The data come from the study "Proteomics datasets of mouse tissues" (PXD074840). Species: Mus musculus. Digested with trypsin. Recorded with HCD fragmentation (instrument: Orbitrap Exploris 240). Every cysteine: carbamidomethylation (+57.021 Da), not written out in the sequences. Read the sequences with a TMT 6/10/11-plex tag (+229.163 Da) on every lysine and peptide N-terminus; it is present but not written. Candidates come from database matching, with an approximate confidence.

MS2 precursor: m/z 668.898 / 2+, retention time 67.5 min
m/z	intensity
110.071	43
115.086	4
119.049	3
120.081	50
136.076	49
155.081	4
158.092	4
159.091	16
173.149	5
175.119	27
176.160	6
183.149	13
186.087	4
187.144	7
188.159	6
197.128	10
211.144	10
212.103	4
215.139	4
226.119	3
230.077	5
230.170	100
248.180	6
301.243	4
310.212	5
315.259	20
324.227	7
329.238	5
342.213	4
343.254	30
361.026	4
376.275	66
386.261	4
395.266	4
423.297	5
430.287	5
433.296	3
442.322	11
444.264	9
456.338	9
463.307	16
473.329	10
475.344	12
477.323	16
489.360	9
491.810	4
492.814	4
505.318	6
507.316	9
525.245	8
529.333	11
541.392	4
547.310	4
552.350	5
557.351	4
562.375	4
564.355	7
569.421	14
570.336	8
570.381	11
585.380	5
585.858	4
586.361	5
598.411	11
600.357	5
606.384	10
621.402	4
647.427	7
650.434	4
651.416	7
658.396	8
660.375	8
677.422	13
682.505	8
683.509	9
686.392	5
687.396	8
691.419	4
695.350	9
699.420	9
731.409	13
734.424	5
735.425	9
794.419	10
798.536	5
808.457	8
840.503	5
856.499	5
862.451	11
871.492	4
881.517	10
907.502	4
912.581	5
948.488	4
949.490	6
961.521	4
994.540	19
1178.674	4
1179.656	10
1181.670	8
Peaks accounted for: imm W at 159.09; whole tag at 230.17; a1 at 315.26; b1 at 343.25; y1 at 376.28; y2 at 475.34; b2 at 529.33; y3 at 606.38; b3 at 660.38; y4 at 677.42; b4 at 731.41; y5 at 808.46; b5 at 862.45; b6 at 961.52; y6 at 994.54
Proposed sequence: IWMAMVK
Conf.: 0.99
Other contenders: none close
Mods: only the fixed ones; Monoisotopic mass: 1335.7813 Da; Intensity explained: 33%; Cleavages seen: 6 of 6; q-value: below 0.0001; Species: Mus musculus; Measured neutral mass: 1335.781 Da
Likely interfering peptide: LLLINNAATLGDVSK [z=3] - b2 at 456.34; y2 at 463.31; y3 at 562.38; b3 at 569.42; b4 at 682.51; y5 at 734.42